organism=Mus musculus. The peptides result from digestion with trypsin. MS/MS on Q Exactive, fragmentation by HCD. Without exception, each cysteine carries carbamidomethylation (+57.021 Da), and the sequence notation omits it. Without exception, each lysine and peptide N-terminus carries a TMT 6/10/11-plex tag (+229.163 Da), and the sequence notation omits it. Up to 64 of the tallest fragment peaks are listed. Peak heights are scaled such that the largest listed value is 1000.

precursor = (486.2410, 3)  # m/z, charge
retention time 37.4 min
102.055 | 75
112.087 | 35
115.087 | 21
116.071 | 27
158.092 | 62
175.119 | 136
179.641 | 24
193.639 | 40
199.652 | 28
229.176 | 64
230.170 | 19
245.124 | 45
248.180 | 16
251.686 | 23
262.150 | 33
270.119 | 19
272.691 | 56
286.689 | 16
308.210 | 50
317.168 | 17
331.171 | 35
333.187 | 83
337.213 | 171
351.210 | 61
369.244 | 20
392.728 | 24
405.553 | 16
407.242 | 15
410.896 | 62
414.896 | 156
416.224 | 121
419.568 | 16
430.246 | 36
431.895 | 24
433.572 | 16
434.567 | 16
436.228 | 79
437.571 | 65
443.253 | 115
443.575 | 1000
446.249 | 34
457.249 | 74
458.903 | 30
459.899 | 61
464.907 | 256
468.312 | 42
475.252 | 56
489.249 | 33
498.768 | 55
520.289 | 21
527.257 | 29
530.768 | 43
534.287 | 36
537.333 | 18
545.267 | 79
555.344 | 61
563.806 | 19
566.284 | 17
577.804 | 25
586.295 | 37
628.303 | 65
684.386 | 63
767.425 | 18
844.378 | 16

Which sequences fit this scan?
RVSEM[Oxidation]EM[Oxidation]ASR
Probability: 99%
Could also be: n/a

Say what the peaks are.
464.91 precursor-CH4SO+++, 175.12 y1, 416.22 y4-CH4SO, 333.19 y3, 545.27 y5-CH4SO, 102.06 imm(E), 684.39 b4-NH3, 158.09 y1-NH3, 351.21 b4++, 555.34 b3-NH3, 245.12 y2-NH3, 468.31 b2-NH3, 193.64 b1++, 112.09 imm(R-NH3), 262.15 y2, 489.25 b6++, 230.17 intact tag, 286.69 b3++

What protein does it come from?
Fibulin-2 (Fbln2, P37889), residues 566 to 575.

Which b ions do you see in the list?
b1, b3, b4 and b6.